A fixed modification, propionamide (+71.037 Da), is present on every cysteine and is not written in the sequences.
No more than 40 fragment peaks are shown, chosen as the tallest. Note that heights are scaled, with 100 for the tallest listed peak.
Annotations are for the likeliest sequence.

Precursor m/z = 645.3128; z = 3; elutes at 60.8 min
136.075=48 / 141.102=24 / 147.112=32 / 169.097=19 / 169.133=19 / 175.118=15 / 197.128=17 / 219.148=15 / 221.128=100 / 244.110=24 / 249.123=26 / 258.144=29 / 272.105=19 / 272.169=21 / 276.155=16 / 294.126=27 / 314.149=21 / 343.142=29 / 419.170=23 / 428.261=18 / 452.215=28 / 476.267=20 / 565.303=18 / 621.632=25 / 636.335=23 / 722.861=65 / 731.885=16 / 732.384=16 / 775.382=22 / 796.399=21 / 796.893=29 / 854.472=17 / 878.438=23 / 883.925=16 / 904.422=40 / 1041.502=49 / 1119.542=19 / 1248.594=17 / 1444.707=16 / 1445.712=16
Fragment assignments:
147.112: y1 +K
276.155: y2 +E
775.382: y6
904.422: y7 +E
1119.542: y9 +SK
1248.594: y10 +E
1444.707: y12 +PV
722.861: y12 2+
796.399: y13 2+ +F
621.632: y15 3+ +PC
169.097: b2 +AP
343.142: b3 +C
258.144: y2-H2O
141.102: a2
419.170: PCF internal
796.893: y13 2+ M+1
1445.712: y12 M+1
Proposed peptides:
1. APCFPVESKEEEQIEK (0.99)
PTMs: only the fixed ones | Error: +1.4 ppm | Matched intensity: 43% | Bonds covered: 10 of 15 | Protein match: Microtubule-associated protein 2 (MAP2, P11137) | Location: 756-771 | Order not fixed by the main ion series: P5-V6, S8-K9, E11-I14
Looks chimeric with: TFYNQAIMSSK, 2+, precursor 645.31. Ions: b2 249.123, y4 452.215, y5 565.303, y6 636.335, y8 878.438, y9 1041.502

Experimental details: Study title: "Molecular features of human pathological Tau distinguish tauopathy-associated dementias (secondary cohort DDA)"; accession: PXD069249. Sample species: Homo sapiens. Conditions of this sample: material: brain tissue, Brodmann area 39; extract: sarkosyl-insoluble fraction; clinical group: corticobasal degeneration. The peptides come from proteins digested with trypsin. Spectra were recorded on Q Exactive HF using HCD fragmentation.